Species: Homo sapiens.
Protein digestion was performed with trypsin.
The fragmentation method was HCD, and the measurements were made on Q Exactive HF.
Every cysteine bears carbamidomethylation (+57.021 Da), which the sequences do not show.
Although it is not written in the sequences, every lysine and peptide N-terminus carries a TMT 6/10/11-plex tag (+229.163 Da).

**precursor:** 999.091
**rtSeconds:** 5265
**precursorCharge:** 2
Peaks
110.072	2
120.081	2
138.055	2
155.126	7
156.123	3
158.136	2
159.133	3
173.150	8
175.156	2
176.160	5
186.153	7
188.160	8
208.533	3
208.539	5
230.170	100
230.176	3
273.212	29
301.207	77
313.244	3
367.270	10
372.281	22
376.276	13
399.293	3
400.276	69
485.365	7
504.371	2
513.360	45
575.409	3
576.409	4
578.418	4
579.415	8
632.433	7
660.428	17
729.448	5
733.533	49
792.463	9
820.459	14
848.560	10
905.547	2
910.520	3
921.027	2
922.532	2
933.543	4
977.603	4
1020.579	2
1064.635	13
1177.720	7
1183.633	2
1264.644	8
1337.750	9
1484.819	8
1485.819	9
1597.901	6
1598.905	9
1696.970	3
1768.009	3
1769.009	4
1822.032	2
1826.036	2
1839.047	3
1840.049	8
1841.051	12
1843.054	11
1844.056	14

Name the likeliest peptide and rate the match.
AVLFCLSEDKK
Confidence: almost certain, 99%

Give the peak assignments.
immonium F = 120.081, whole tag = 230.170, a(1) = 273.212, b(1) = 301.207, a(2) = 372.281, y(1) = 376.276, b(2) = 400.276, a(3) = 485.365, b(3) = 513.360, a(4) = 632.433, b(4) = 660.428, y(2) = 733.533, a(5) = 792.463, b(5) = 820.459, y(3) = 848.560, a(6) = 905.547, b(6) = 933.543, y(4) = 977.603, b(7) = 1020.579, y(5) = 1064.635, y(6) = 1177.720, b(9) = 1264.644, y(7) = 1337.750, y(8) = 1484.819, y(8) isotope = 1485.819, y(9) = 1597.901, y(9) isotope = 1598.905, y(10) = 1696.970

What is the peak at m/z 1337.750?
At m/z 1337.750: y(7), corresponding to the last 7 residues (CLSEDKK), charge 1+.